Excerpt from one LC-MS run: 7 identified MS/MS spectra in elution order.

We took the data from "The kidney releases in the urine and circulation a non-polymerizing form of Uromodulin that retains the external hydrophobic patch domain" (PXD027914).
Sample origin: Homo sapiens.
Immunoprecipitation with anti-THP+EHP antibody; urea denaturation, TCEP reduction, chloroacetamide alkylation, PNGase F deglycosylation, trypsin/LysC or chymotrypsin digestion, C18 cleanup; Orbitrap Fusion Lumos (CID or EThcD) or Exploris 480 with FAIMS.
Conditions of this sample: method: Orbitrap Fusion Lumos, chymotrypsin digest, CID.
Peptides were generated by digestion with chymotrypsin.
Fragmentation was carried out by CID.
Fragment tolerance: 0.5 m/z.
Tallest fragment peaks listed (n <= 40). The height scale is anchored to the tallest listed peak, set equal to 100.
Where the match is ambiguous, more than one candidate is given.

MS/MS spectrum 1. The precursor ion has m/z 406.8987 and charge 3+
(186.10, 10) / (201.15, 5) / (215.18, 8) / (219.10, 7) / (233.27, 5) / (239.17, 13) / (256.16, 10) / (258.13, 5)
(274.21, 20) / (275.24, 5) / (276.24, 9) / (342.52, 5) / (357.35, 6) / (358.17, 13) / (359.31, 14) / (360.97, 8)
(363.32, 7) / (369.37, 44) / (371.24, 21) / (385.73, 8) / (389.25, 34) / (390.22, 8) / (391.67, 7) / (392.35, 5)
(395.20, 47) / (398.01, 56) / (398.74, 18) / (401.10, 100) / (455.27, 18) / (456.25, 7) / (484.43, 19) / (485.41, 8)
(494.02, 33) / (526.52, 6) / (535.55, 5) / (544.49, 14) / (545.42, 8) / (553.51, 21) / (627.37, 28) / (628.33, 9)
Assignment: QRAKTGTDKTL
Match confidence: confident
Elemental formula: C50H91N17O18 | Calculated monoisotopic mass: 1217.6728 Da | Error: +1.2 ppm | Share of listed intensity explained: 29% | Protein match: Coactosin-like protein (COTL1, Q14019) | Stretches of unproven order: Q1-K4, T5-K9
Peak assignments:
(186.10, 10) (?) / (201.15, 5) (?) / (215.18, 8) (?) / (219.10, 7) (?) / (233.27, 5) (y2) / (239.17, 13) (?) / (256.16, 10) (?) / (258.13, 5) (?)
(274.21, 20) (?) / (275.24, 5) (?) / (276.24, 9) (?) / (342.52, 5) (?) / (357.35, 6) (?) / (358.17, 13) (?) / (359.31, 14) (y7-H2O^2) / (360.97, 8) (?)
(363.32, 7) (?) / (369.37, 44) (?) / (371.24, 21) (?) / (385.73, 8) (?) / (389.25, 34) (?) / (390.22, 8) (?) / (391.67, 7) (?) / (392.35, 5) (?)
(395.20, 47) (?) / (398.01, 56) (?) / (398.74, 18) (?) / (401.10, 100) (parent-H2O^3) / (455.27, 18) (?) / (456.25, 7) (?) / (484.43, 19) (b4) / (485.41, 8) (b4 isotope)
(494.02, 33) (b9^2) / (526.52, 6) (?) / (535.55, 5) (?) / (544.49, 14) (b10^2) / (545.42, 8) (?) / (553.51, 21) (?) / (627.37, 28) (?) / (628.33, 9) (?)

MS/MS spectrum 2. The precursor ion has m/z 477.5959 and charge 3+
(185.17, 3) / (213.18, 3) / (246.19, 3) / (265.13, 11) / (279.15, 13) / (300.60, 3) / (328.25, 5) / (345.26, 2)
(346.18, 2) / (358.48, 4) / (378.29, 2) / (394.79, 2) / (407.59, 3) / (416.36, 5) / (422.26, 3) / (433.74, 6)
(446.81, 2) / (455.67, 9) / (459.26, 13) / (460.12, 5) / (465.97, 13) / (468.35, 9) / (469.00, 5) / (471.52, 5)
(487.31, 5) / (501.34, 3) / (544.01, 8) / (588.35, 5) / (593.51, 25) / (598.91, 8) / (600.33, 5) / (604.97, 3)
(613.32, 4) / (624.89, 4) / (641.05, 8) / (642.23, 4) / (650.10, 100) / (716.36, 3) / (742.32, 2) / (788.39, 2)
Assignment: RSGSVIDQSRVLN
Match confidence: confident
Elemental formula: C58H103N21O21 | Calculated monoisotopic mass: 1429.7637 Da | Error: +1.5 ppm | Share of listed intensity explained: 62% | Protein match: Uromodulin (UMOD, P07911) | Stretches of unproven order: R1-V5
Peak assignments:
(185.17, 3) (?) / (213.18, 3) (?) / (246.19, 3) (y2) / (265.13, 11) (?) / (279.15, 13) (?) / (300.60, 3) (?) / (328.25, 5) (y3-NH3) / (345.26, 2) (y3)
(346.18, 2) (?) / (358.48, 4) (?) / (378.29, 2) (?) / (394.79, 2) (?) / (407.59, 3) (?) / (416.36, 5) (y7^2) / (422.26, 3) (b8^2) / (433.74, 6) (?)
(446.81, 2) (?) / (455.67, 9) (?) / (459.26, 13) (a5) / (460.12, 5) (?) / (465.97, 13) (b9^2) / (468.35, 9) (?) / (469.00, 5) (?) / (471.52, 5) (?)
(487.31, 5) (b5) / (501.34, 3) (y4) / (544.01, 8) (b10^2) / (588.35, 5) (y5) / (593.51, 25) (b11^2) / (598.91, 8) (?) / (600.33, 5) (b6) / (604.97, 3) (?)
(613.32, 4) (?) / (624.89, 4) (?) / (641.05, 8) (?) / (642.23, 4) (?) / (650.10, 100) (b12^2) / (716.36, 3) (y6) / (742.32, 2) (?) / (788.39, 2) (?)

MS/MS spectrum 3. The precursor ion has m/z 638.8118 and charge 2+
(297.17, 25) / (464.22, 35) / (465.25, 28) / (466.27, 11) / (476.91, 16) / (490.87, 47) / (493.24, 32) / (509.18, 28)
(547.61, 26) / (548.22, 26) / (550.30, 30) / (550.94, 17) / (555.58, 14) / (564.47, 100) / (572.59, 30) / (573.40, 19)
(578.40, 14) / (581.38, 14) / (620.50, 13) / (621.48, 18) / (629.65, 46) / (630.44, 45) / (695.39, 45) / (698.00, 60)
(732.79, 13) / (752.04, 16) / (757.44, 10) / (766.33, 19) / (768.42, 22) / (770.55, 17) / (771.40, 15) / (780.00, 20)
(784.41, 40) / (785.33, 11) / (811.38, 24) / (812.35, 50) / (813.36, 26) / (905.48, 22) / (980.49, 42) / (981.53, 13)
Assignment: DQQHKFPVFM
Match confidence: confident
Elemental formula: C59H85N15O15S | Calculated monoisotopic mass: 1275.6070 Da | Error: +1.6 ppm | Share of listed intensity explained: 42% | Protein match: Plasma protease C1 inhibitor (SERPING1, P05155) | Stretches of unproven order: K5-F6, P7-V8
Peak assignments:
(297.17, 25) (y2) / (464.22, 35) (?) / (465.25, 28) (?) / (466.27, 11) (?) / (476.91, 16) (?) / (490.87, 47) (b8^2) / (493.24, 32) (y4) / (509.18, 28) (b4)
(547.61, 26) (?) / (548.22, 26) (?) / (550.30, 30) (?) / (550.94, 17) (?) / (555.58, 14) (?) / (564.47, 100) (b9^2) / (572.59, 30) (?) / (573.40, 19) (?)
(578.40, 14) (?) / (581.38, 14) (y9^2) / (620.50, 13) (?) / (621.48, 18) (?) / (629.65, 46) (parent-H2O^2) / (630.44, 45) (?) / (695.39, 45) (?) / (698.00, 60) (?)
(732.79, 13) (?) / (752.04, 16) (?) / (757.44, 10) (?) / (766.33, 19) (b6-H2O) / (768.42, 22) (y6) / (770.55, 17) (?) / (771.40, 15) (?) / (780.00, 20) (?)
(784.41, 40) (b6) / (785.33, 11) (b6 isotope) / (811.38, 24) (?) / (812.35, 50) (?) / (813.36, 26) (?) / (905.48, 22) (y7) / (980.49, 42) (b8) / (981.53, 13) (b8 isotope)

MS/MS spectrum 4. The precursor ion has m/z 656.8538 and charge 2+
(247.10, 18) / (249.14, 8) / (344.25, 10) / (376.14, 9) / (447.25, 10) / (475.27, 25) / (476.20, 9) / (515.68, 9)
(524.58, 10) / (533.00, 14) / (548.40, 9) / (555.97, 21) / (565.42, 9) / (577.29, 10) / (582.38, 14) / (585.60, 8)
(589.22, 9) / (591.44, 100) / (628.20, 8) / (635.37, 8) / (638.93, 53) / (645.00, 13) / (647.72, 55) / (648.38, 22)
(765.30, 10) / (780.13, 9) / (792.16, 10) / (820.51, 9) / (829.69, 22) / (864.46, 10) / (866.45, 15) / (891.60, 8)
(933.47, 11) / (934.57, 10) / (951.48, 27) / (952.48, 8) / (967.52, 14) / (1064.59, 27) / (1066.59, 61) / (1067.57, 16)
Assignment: FTISKTSTTVDL
Match confidence: confident
Elemental formula: C58H97N13O21 | Calculated monoisotopic mass: 1311.6922 Da | Error: +0.6 ppm | Share of listed intensity explained: 61% | Stretches of unproven order: F1-T2
Peak assignments:
(247.10, 18) (y2) / (249.14, 8) (b2) / (344.25, 10) (b3-H2O) / (376.14, 9) (?) / (447.25, 10) (y4) / (475.27, 25) (?) / (476.20, 9) (?) / (515.68, 9) (?)
(524.58, 10) (?) / (533.00, 14) (y10^2) / (548.40, 9) (y5) / (555.97, 21) (?) / (565.42, 9) (?) / (577.29, 10) (b5) / (582.38, 14) (?) / (585.60, 8) (?)
(589.22, 9) (?) / (591.44, 100) (b11^2) / (628.20, 8) (?) / (635.37, 8) (y6) / (638.93, 53) (?) / (645.00, 13) (?) / (647.72, 55) (parent-H2O^2) / (648.38, 22) (?)
(765.30, 10) (b7) / (780.13, 9) (?) / (792.16, 10) (?) / (820.51, 9) (?) / (829.69, 22) (?) / (864.46, 10) (y8) / (866.45, 15) (b8) / (891.60, 8) (?)
(933.47, 11) (y9-H2O) / (934.57, 10) (?) / (951.48, 27) (y9) / (952.48, 8) (y9 isotope) / (967.52, 14) (b9) / (1064.59, 27) (y10) / (1066.59, 61) (b10) / (1067.57, 16) (b10 isotope)

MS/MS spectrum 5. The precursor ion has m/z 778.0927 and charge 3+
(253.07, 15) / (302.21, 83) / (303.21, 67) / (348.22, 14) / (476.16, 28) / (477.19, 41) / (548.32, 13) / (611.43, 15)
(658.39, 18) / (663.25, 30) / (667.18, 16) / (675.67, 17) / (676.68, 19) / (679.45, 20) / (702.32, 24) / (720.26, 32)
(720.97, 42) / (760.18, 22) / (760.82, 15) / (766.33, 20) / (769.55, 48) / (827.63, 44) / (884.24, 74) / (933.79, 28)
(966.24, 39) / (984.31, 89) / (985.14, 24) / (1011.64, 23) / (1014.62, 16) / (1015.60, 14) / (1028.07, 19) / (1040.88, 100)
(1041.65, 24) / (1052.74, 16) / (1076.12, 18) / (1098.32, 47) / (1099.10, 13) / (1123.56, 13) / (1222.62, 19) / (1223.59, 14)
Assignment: HN(deam)ITVIATEINNPKQSSRVPL
Match confidence: probable
Elemental formula: C101H170N30O33 | Calculated monoisotopic mass: 2331.2547 Da | Error: +0.7 ppm | Share of listed intensity explained: 45% | Protein match: Cadherin-6 (CDH6, P55285) | Stretches of unproven order: A7-N12, P13-Q15, S16-V19, P20-L21
Peak assignments:
(253.07, 15) (b2) / (302.21, 83) (?) / (303.21, 67) (?) / (348.22, 14) (b3-H2O) / (476.16, 28) (?) / (477.19, 41) (?) / (548.32, 13) (b5-H2O) / (611.43, 15) (?)
(658.39, 18) (y6) / (663.25, 30) (?) / (667.18, 16) (?) / (675.67, 17) (?) / (676.68, 19) (?) / (679.45, 20) (b6) / (702.32, 24) (b19^3) / (720.26, 32) (?)
(720.97, 42) (?) / (760.18, 22) (?) / (760.82, 15) (?) / (766.33, 20) (?) / (769.55, 48) (?) / (827.63, 44) (y15^2) / (884.24, 74) (y16^2) / (933.79, 28) (y17^2)
(966.24, 39) (?) / (984.31, 89) (y18^2) / (985.14, 24) (?) / (1011.64, 23) (y9) / (1014.62, 16) (?) / (1015.60, 14) (?) / (1028.07, 19) (?) / (1040.88, 100) (y19^2)
(1041.65, 24) (?) / (1052.74, 16) (b19^2) / (1076.12, 18) (?) / (1098.32, 47) (y20^2) / (1099.10, 13) (?) / (1123.56, 13) (?) / (1222.62, 19) (y11-NH3) / (1223.59, 14) (y11-NH3 isotope)

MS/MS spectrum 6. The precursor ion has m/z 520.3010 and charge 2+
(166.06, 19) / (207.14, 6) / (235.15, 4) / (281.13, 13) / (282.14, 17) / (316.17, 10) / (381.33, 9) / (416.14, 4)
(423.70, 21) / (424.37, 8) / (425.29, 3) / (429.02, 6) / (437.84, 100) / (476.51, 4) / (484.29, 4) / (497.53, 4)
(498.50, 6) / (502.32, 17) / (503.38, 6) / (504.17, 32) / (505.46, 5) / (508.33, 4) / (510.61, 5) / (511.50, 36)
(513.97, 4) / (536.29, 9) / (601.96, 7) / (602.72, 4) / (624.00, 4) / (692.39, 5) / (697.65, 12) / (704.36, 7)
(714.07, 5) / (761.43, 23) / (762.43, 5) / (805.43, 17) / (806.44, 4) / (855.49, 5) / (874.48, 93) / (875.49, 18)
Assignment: AITHLPAGIF
Match confidence: confident
Elemental formula: C50H78N12O12 | Calculated monoisotopic mass: 1038.5862 Da | Error: +1.2 ppm | Share of listed intensity explained: 64% | Protein match: Carboxypeptidase N subunit 2 (CPN2, P22792) | Stretches of unproven order: A1-I2, T3-L5, P6-A7
Peak assignments:
(166.06, 19) (y1) / (207.14, 6) (?) / (235.15, 4) (?) / (281.13, 13) (?) / (282.14, 17) (?) / (316.17, 10) (?) / (381.33, 9) (b8^2) / (416.14, 4) (?)
(423.70, 21) (?) / (424.37, 8) (?) / (425.29, 3) (?) / (429.02, 6) (?) / (437.84, 100) (b9^2) / (476.51, 4) (?) / (484.29, 4) (?) / (497.53, 4) (?)
(498.50, 6) (?) / (502.32, 17) (?) / (503.38, 6) (?) / (504.17, 32) (y5) / (505.46, 5) (?) / (508.33, 4) (a5) / (510.61, 5) (?) / (511.50, 36) (parent-H2O^2)
(513.97, 4) (?) / (536.29, 9) (b5) / (601.96, 7) (?) / (602.72, 4) (?) / (624.00, 4) (?) / (692.39, 5) (?) / (697.65, 12) (?) / (704.36, 7) (b7)
(714.07, 5) (?) / (761.43, 23) (b8) / (762.43, 5) (b8 isotope) / (805.43, 17) (?) / (806.44, 4) (?) / (855.49, 5) (y8) / (874.48, 93) (b9) / (875.49, 18) (b9 isotope)

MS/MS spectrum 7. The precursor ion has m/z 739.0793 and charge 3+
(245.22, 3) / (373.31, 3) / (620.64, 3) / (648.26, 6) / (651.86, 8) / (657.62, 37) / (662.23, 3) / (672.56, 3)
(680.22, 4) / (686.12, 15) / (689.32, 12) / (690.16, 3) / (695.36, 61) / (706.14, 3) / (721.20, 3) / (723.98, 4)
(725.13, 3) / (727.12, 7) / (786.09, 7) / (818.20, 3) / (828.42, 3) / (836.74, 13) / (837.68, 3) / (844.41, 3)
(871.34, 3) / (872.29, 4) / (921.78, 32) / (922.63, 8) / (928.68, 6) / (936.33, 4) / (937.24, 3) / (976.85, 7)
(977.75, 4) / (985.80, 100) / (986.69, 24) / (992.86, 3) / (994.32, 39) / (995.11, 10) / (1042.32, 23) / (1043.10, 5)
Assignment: VQDTDTALKELEKVTGIQLL selected as M+1
Match confidence: confident
Elemental formula: C97H168N24O34 | Calculated monoisotopic mass: 2213.2155 Da | Share of listed intensity explained: 72% | Protein match: Bifunctional epoxide hydrolase 2 (EPHX2, P34913) | Stretches of unproven order: V1-Q2, D3-L8, K9-E12, K13-V14, G16-I17
Peak assignments:
(245.22, 3) (y2) / (373.31, 3) (y3) / (620.64, 3) (?) / (648.26, 6) (?) / (651.86, 8) (?) / (657.62, 37) (b18^3) / (662.23, 3) (?) / (672.56, 3) (b12^2)
(680.22, 4) (?) / (686.12, 15) (y12^2) / (689.32, 12) (b19-H2O^3) / (690.16, 3) (?) / (695.36, 61) (b19^3) / (706.14, 3) (?) / (721.20, 3) (?) / (723.98, 4) (?)
(725.13, 3) (?) / (727.12, 7) (?) / (786.09, 7) (b14^2) / (818.20, 3) (?) / (828.42, 3) (?) / (836.74, 13) (b15^2) / (837.68, 3) (?) / (844.41, 3) (b8)
(871.34, 3) (?) / (872.29, 4) (?) / (921.78, 32) (b17^2) / (922.63, 8) (?) / (928.68, 6) (?) / (936.33, 4) (?) / (937.24, 3) (?) / (976.85, 7) (?)
(977.75, 4) (?) / (985.80, 100) (b18^2) / (986.69, 24) (?) / (992.86, 3) (?) / (994.32, 39) (y18^2) / (995.11, 10) (?) / (1042.32, 23) (b19^2) / (1043.10, 5) (?)